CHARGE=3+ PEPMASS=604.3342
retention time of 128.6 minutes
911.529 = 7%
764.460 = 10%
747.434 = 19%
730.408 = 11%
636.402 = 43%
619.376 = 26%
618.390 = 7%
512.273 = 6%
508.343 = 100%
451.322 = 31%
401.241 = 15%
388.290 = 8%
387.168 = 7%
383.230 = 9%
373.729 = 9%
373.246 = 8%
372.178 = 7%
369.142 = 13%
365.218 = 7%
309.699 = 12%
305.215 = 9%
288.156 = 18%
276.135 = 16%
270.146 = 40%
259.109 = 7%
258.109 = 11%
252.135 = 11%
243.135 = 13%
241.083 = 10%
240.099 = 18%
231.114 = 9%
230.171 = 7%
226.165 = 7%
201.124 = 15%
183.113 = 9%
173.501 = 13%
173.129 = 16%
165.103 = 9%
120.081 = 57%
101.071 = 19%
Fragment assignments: 451.322 is y1 | 226.165 is y1^2+ | 508.343 is y2 | 636.402 is y3 | 764.460 is y4 | 911.529 is y5 | 201.124 is b2 | 288.156 is b3 | 401.241 is b4 | 618.390 is y3-18 | 619.376 is y3-17 | 747.434 is y4-17 | 183.113 is b2-18 | 270.146 is b3-18 | 383.230 is b4-18 | 173.129 is a2 | 373.246 is a4 | 240.099 is int EQ-18 | 243.135 is int LE | 258.109 is int EQ | 276.135 is int QF | 372.178 is int LEE | 101.071 is Imm-Q | 120.081 is Imm-F | 305.215 is tag ion
Likeliest peptide: ISSLLEEQFQQGK[+304.2071]
Reliability: 99%
Monoisotopic mass: 1809.9797 Da; Explained intensity: 79%; Precursor neutral mass: 1809.981 Da; Order not shown by the fragments: I1-S2, L5-Q8

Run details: Species of origin: Mus musculus. The proteins were cleaved with trypsin. Spectra were acquired by HCD fragmentation; the instrument was Orbitrap Fusion.